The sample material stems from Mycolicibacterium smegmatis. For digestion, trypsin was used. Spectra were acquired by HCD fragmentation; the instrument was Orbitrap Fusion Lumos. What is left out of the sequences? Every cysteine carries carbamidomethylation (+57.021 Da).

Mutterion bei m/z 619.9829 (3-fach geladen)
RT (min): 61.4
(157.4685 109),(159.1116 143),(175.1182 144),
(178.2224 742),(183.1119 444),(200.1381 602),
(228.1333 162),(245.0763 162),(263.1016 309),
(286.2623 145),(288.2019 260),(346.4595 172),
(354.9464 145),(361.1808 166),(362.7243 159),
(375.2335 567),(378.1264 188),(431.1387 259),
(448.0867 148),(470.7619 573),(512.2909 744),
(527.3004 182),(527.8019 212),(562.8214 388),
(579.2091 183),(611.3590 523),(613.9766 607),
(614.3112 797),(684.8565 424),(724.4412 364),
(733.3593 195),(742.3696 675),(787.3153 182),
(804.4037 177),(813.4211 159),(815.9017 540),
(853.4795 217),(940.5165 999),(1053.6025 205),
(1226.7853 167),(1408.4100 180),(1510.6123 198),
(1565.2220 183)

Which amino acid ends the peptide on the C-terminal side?
Arginine [R].

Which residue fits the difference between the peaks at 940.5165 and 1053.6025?
With a residue mass of 113.0841, leucine or isoleucine (L/I) matches the gap of 113.0860.

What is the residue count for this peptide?
A total of 16 residues.

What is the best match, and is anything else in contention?
QVFDDEALSELVHSIR, 99%

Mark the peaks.
175.1182,y1
200.1381,a2
228.1333,b2
245.0763,DE internal
263.1016,FD internal
288.2019,y2
362.7243,y6^2
375.2335,y3
378.1264,FDD internal
431.1387,DDEA internal
470.7619,y8^2
512.2909,y4
527.3004,y9^2
527.8019,y9^2 M+1
562.8214,y10^2
611.3590,y5
613.9766,p-18^3
614.3112,p-18^3 M+1
684.8565,y12^2
724.4412,y6
787.3153,b7-18
815.9017,y14^2
853.4795,y7
940.5165,y8
1053.6025,y9

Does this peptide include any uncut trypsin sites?
No missed cleavages.

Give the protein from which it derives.
Chromosome-partitioning protein parB (parB, I7GC04), residues 103 to 118.

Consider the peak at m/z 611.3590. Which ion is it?
The ion y5 accounts for m/z 611.3590: the last 5 residues (VHSIR), charge 1+.

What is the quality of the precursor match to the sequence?
Against the calculated m/z of 619.9829, the error is 0.0 ppm.